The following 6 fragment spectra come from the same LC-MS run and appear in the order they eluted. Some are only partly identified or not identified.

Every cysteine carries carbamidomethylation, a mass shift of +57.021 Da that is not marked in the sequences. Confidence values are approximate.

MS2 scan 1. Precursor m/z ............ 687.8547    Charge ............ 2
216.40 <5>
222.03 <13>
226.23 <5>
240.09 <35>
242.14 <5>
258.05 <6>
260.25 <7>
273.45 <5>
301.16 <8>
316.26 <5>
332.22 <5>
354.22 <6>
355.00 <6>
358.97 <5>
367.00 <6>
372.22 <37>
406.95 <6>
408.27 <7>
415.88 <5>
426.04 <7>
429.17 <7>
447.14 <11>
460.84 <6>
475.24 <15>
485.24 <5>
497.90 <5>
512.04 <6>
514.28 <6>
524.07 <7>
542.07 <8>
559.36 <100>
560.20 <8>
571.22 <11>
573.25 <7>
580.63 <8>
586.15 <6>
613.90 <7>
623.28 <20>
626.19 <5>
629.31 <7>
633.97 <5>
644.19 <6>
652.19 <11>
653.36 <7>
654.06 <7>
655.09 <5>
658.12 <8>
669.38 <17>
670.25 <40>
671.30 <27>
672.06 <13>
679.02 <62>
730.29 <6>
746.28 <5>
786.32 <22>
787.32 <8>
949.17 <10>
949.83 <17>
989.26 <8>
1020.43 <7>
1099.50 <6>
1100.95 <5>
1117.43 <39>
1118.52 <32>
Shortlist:
1. EKPAYN[Deamidated]GNKPAGK, probability 95%
Assigned peaks:
216.40 <5> <?>
222.03 <13> <?>
226.23 <5> <?>
240.09 <35> <b2-H2O>
242.14 <5> <?>
258.05 <6> <?>
260.25 <7> <?>
273.45 <5> <?>
301.16 <8> <?>
316.26 <5> <?>
332.22 <5> <?>
354.22 <6> <y4-H2O>
355.00 <6> <?>
358.97 <5> <?>
367.00 <6> <?>
372.22 <37> <y4>
406.95 <6> <?>
408.27 <7> <b4-H2O>
415.88 <5> <?>
426.04 <7> <b4>
429.17 <7> <?>
447.14 <11> <?>
460.84 <6> <?>
475.24 <15> <y9++>
485.24 <5> <?>
497.90 <5> <?>
512.04 <6> <?>
514.28 <6> <?>
524.07 <7> <?>
542.07 <8> <?>
559.36 <100> <y11++>
560.20 <8> <?>
571.22 <11> <b5-H2O>
573.25 <7> <?>
580.63 <8> <?>
586.15 <6> <?>
613.90 <7> <?>
623.28 <20> <y12++>
626.19 <5> <?>
629.31 <7> <?>
633.97 <5> <?>
644.19 <6> <?>
652.19 <11> <?>
653.36 <7> <?>
654.06 <7> <?>
655.09 <5> <?>
658.12 <8> <?>
669.38 <17> <?>
670.25 <40> <?>
671.30 <27> <?>
672.06 <13> <?>
679.02 <62> <precursor-H2O++>
730.29 <6> <?>
746.28 <5> <?>
786.32 <22> <y8>
787.32 <8> <y8 13C>
949.17 <10> <y9>
949.83 <17> <?>
989.26 <8> <?>
1020.43 <7> <y10>
1099.50 <6> <y11-H2O>
1100.95 <5> <?>
1117.43 <39> <y11>
1118.52 <32> <y11 13C>

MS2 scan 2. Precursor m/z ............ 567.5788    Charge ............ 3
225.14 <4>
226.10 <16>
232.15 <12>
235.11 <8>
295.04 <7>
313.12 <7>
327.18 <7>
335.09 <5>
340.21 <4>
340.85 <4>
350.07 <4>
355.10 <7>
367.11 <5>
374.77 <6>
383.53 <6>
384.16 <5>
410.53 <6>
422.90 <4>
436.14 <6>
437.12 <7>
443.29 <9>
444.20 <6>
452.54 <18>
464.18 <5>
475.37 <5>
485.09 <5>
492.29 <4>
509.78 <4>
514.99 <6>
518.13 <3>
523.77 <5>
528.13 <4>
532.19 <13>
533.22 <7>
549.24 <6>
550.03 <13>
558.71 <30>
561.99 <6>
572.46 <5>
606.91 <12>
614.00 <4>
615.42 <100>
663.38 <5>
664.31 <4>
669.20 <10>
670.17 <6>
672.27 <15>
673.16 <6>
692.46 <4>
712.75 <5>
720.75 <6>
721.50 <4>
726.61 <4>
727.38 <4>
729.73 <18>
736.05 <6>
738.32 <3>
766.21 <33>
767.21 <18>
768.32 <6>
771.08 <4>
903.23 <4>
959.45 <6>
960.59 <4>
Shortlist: none found

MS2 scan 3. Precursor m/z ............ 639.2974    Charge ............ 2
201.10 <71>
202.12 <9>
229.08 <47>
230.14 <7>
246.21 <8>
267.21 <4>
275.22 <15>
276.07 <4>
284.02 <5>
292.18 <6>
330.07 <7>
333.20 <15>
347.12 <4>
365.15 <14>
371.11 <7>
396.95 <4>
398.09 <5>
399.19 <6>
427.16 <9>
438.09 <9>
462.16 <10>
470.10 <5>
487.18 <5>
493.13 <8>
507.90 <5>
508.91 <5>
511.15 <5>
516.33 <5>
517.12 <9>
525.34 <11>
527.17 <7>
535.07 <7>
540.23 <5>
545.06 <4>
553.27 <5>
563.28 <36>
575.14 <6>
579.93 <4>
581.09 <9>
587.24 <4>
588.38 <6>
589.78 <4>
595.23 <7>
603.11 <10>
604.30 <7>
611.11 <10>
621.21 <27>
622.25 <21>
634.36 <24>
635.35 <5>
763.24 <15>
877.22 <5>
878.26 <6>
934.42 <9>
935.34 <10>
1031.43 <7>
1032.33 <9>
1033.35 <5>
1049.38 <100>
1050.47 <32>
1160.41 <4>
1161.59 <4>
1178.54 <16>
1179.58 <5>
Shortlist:
1. VEN[Deamidated]GNEATESVK, probability 90%
2. VENGN[Deamidated]EATESVK, probability 10%
Assigned peaks, taking the likeliest candidate:
201.10 <71> <a2>
202.12 <9> <?>
229.08 <47> <b2>
230.14 <7> <?>
246.21 <8> <y2>
267.21 <4> <?>
275.22 <15> <?>
276.07 <4> <?>
284.02 <5> <?>
292.18 <6> <?>
330.07 <7> <?>
333.20 <15> <y3>
347.12 <4> <?>
365.15 <14> <?>
371.11 <7> <?>
396.95 <4> <?>
398.09 <5> <?>
399.19 <6> <?>
427.16 <9> <?>
438.09 <9> <?>
462.16 <10> <y4>
470.10 <5> <?>
487.18 <5> <a5>
493.13 <8> <?>
507.90 <5> <?>
508.91 <5> <?>
511.15 <5> <?>
516.33 <5> <?>
517.12 <9> <?>
525.34 <11> <y10++>
527.17 <7> <?>
535.07 <7> <?>
540.23 <5> <?>
545.06 <4> <?>
553.27 <5> <?>
563.28 <36> <y5>
575.14 <6> <?>
579.93 <4> <?>
581.09 <9> <?>
587.24 <4> <?>
588.38 <6> <?>
589.78 <4> <y11++>
595.23 <7> <?>
603.11 <10> <?>
604.30 <7> <?>
611.11 <10> <?>
621.21 <27> <?>
622.25 <21> <?>
634.36 <24> <y6>
635.35 <5> <y6 13C>
763.24 <15> <y7>
877.22 <5> <?>
878.26 <6> <?>
934.42 <9> <y9>
935.34 <10> <?>
1031.43 <7> <y10-H2O>
1032.33 <9> <b10>
1033.35 <5> <b10 13C>
1049.38 <100> <y10>
1050.47 <32> <y10 13C>
1160.41 <4> <y11-H2O>
1161.59 <4> <?>
1178.54 <16> <y11>
1179.58 <5> <y11 13C>

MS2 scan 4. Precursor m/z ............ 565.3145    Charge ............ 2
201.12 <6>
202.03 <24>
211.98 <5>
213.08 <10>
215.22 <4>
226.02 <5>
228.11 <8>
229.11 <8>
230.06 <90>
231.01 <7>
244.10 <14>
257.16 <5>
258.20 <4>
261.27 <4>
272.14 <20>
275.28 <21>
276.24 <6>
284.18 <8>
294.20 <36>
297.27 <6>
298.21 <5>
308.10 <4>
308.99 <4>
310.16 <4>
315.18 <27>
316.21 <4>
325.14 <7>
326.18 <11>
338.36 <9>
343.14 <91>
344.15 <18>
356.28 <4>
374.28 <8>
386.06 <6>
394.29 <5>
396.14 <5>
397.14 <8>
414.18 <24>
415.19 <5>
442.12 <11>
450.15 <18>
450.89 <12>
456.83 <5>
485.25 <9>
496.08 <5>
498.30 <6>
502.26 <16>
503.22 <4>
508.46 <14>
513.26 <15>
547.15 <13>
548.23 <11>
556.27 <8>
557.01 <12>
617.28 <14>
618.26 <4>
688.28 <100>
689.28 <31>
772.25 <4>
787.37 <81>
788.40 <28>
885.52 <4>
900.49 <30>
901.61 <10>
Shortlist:
1. NDLVADQVKK, probability 99%
Assigned peaks:
201.12 <6> <?>
202.03 <24> <a2>
211.98 <5> <b2-H2O>
213.08 <10> <b2-NH3>
215.22 <4> <?>
226.02 <5> <?>
228.11 <8> <?>
229.11 <8> <?>
230.06 <90> <b2>
231.01 <7> <?>
244.10 <14> <?>
257.16 <5> <y2-H2O>
258.20 <4> <?>
261.27 <4> <?>
272.14 <20> <?>
275.28 <21> <y2>
276.24 <6> <?>
284.18 <8> <?>
294.20 <36> <?>
297.27 <6> <?>
298.21 <5> <?>
308.10 <4> <?>
308.99 <4> <?>
310.16 <4> <?>
315.18 <27> <a3>
316.21 <4> <?>
325.14 <7> <b3-H2O>
326.18 <11> <b3-NH3>
338.36 <9> <?>
343.14 <91> <b3>
344.15 <18> <?>
356.28 <4> <y3-H2O>
374.28 <8> <y3>
386.06 <6> <?>
394.29 <5> <y7++>
396.14 <5> <?>
397.14 <8> <?>
414.18 <24> <a4>
415.19 <5> <?>
442.12 <11> <b4>
450.15 <18> <?>
450.89 <12> <y8++>
456.83 <5> <?>
485.25 <9> <y4-NH3 or a5>
496.08 <5> <b5-NH3>
498.30 <6> <?>
502.26 <16> <y4>
503.22 <4> <y4 13C>
508.46 <14> <y9++>
513.26 <15> <b5>
547.15 <13> <?>
548.23 <11> <?>
556.27 <8> <precursor-H2O++>
557.01 <12> <?>
617.28 <14> <y5>
618.26 <4> <y5 13C>
688.28 <100> <y6>
689.28 <31> <y6 13C>
772.25 <4> <?>
787.37 <81> <y7>
788.40 <28> <y7 13C>
885.52 <4> <?>
900.49 <30> <y8>
901.61 <10> <y8 13C>

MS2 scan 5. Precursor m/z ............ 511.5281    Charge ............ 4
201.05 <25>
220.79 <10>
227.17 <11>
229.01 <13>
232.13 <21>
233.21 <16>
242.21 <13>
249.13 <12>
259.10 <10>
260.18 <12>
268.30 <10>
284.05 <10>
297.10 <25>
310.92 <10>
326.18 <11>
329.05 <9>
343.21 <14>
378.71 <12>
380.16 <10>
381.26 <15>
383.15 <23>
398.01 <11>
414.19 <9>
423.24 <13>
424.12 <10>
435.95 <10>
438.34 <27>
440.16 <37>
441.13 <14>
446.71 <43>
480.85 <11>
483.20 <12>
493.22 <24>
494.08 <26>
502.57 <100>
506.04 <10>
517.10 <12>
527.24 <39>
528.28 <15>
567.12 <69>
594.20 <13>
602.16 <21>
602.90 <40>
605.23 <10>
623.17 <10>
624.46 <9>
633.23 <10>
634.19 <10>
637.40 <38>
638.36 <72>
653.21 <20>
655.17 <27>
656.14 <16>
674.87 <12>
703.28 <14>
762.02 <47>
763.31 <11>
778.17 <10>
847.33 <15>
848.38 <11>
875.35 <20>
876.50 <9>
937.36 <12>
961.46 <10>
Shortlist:
1. RKPHEGGLQEAALQSPPAR selected as M+1, probability 80%
2. RKPHEGGLQ[Deamidated]EAALQSPPAR, probability 15%
Assigned peaks, taking the likeliest candidate:
201.05 <25> <?>
220.79 <10> <?>
227.17 <11> <?>
229.01 <13> <y2-NH3>
232.13 <21> <?>
233.21 <16> <?>
242.21 <13> <?>
249.13 <12> <?>
259.10 <10> <?>
260.18 <12> <b4++>
268.30 <10> <?>
284.05 <10> <?>
297.10 <25> <?>
310.92 <10> <?>
326.18 <11> <?>
329.05 <9> <?>
343.21 <14> <y3>
378.71 <12> <?>
380.16 <10> <?>
381.26 <15> <?>
383.15 <23> <?>
398.01 <11> <?>
414.19 <9> <?>
423.24 <13> <?>
424.12 <10> <?>
435.95 <10> <?>
438.34 <27> <b8++>
440.16 <37> <y4>
441.13 <14> <y4 13C>
446.71 <43> <?>
480.85 <11> <?>
483.20 <12> <?>
493.22 <24> <?>
494.08 <26> <?>
502.57 <100> <b9++>
506.04 <10> <?>
517.10 <12> <?>
527.24 <39> <y5>
528.28 <15> <y5 13C>
567.12 <69> <b10++>
594.20 <13> <?>
602.16 <21> <b11++>
602.90 <40> <?>
605.23 <10> <?>
623.17 <10> <?>
624.46 <9> <?>
633.23 <10> <?>
634.19 <10> <?>
637.40 <38> <?>
638.36 <72> <?>
653.21 <20> <?>
655.17 <27> <y6>
656.14 <16> <?>
674.87 <12> <?>
703.28 <14> <?>
762.02 <47> <y15++ or b7>
763.31 <11> <?>
778.17 <10> <?>
847.33 <15> <?>
848.38 <11> <?>
875.35 <20> <b8>
876.50 <9> <b8 13C>
937.36 <12> <?>
961.46 <10> <?>

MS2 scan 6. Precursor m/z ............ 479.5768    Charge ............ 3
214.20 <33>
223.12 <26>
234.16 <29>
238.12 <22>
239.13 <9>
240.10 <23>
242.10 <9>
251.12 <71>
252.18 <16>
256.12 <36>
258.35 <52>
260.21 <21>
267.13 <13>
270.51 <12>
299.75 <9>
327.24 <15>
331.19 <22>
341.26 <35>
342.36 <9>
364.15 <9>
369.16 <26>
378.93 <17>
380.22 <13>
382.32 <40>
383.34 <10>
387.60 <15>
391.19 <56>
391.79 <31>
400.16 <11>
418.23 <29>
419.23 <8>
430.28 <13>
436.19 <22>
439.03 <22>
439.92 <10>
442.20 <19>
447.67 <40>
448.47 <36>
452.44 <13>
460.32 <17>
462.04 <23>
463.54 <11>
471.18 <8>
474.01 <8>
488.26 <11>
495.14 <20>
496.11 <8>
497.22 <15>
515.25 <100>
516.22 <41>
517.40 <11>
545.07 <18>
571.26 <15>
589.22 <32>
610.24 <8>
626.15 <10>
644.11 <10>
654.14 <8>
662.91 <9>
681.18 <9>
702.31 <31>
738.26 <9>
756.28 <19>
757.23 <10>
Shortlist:
1. LHEDWGTT[Dehydrated]PSAIK, probability 70%
2. LHEDWGT[Dehydrated]TPSAIK, probability 20%
Assigned peaks, taking the likeliest candidate:
214.20 <33> <?>
223.12 <26> <a2>
234.16 <29> <?>
238.12 <22> <?>
239.13 <9> <?>
240.10 <23> <?>
242.10 <9> <?>
251.12 <71> <b2>
252.18 <16> <?>
256.12 <36> <?>
258.35 <52> <y5++>
260.21 <21> <y2>
267.13 <13> <?>
270.51 <12> <?>
299.75 <9> <y6++>
327.24 <15> <?>
331.19 <22> <y3>
341.26 <35> <b5++>
342.36 <9> <?>
364.15 <9> <?>
369.16 <26> <?>
378.93 <17> <y8++>
380.22 <13> <b3>
382.32 <40> <?>
383.34 <10> <?>
387.60 <15> <?>
391.19 <56> <?>
391.79 <31> <?>
400.16 <11> <?>
418.23 <29> <y4>
419.23 <8> <y4 13C>
430.28 <13> <?>
436.19 <22> <?>
439.03 <22> <?>
439.92 <10> <?>
442.20 <19> <?>
447.67 <40> <?>
448.47 <36> <?>
452.44 <13> <?>
460.32 <17> <?>
462.04 <23> <?>
463.54 <11> <?>
471.18 <8> <?>
474.01 <8> <?>
488.26 <11> <?>
495.14 <20> <b4>
496.11 <8> <b4 13C>
497.22 <15> <?>
515.25 <100> <y5>
516.22 <41> <y5 13C>
517.40 <11> <?>
545.07 <18> <?>
571.26 <15> <?>
589.22 <32> <b11++>
610.24 <8> <?>
626.15 <10> <?>
644.11 <10> <?>
654.14 <8> <?>
662.91 <9> <?>
681.18 <9> <b5>
702.31 <31> <?>
738.26 <9> <b6>
756.28 <19> <?>
757.23 <10> <?>

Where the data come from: Source species: Bacillus subtilis subsp. subtilis NCIB 3610 = ATCC 6051 = DSM 10. Digestion of the proteins employed trypsin. The data were collected using HCD fragmentation. Low-resolution MS/MS; allow 0.5 m/z on fragment masses.